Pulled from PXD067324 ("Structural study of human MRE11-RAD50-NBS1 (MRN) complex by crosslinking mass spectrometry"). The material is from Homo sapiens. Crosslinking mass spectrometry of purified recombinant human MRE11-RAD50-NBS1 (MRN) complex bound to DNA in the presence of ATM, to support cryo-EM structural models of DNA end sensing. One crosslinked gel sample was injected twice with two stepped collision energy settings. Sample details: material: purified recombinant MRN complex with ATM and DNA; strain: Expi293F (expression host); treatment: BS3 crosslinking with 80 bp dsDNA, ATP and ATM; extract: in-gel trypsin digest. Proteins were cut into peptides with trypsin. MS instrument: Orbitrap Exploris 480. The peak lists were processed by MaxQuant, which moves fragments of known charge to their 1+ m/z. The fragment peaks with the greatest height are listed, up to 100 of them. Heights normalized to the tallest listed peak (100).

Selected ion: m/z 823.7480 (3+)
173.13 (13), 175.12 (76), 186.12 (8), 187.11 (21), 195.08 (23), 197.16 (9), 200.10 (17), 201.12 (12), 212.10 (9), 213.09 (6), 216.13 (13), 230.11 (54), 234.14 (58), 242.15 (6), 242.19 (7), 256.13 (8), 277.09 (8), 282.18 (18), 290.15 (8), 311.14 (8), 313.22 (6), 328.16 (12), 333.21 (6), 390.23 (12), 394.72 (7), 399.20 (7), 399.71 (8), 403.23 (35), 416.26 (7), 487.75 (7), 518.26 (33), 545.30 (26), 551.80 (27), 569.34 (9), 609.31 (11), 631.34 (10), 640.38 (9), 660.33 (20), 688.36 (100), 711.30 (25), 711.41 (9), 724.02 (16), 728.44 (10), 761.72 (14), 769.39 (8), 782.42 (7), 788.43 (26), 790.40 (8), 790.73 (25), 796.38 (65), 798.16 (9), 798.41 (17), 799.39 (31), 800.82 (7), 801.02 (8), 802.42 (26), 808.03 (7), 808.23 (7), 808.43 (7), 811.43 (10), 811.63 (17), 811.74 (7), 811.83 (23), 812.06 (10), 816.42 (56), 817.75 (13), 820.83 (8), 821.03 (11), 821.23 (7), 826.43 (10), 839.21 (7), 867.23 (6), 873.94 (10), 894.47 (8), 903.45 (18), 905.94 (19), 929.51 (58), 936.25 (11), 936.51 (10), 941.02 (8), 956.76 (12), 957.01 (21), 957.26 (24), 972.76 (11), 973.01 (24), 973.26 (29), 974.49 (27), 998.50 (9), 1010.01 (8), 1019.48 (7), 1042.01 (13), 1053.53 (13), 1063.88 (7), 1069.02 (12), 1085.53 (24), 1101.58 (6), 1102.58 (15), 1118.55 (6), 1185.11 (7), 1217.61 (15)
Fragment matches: y2 (234.14), parent-CH4SO(3+) (802.42), y21(3+) (790.73), y19(2+) (1085.53), b2 (187.11), y12-H2O(2+) (660.33), y16(2+) (905.94), b3-H2O (282.18), y19(3+) (724.02), y20(3+) (761.72), y19-CH4SO(2+) (1053.53), y2-H2O (216.13), y18(2+) (1042.01), parent-H2O(3+) (817.75), y4 (390.23), b19(2+) (1069.02), y16-CH4SO(2+) (873.94), y17(2+) (998.50), y14(2+) (790.40), y18-CH4SO(2+) (1010.01), b9 (1019.48), b20(2+) (1118.55), y3 (333.21)
Potential peptides:
1) VSLSSK(cam)C(cam)AEIDREM(ox)ISSLGVSK (0.40)
Measured neutral mass: 2468.222 Da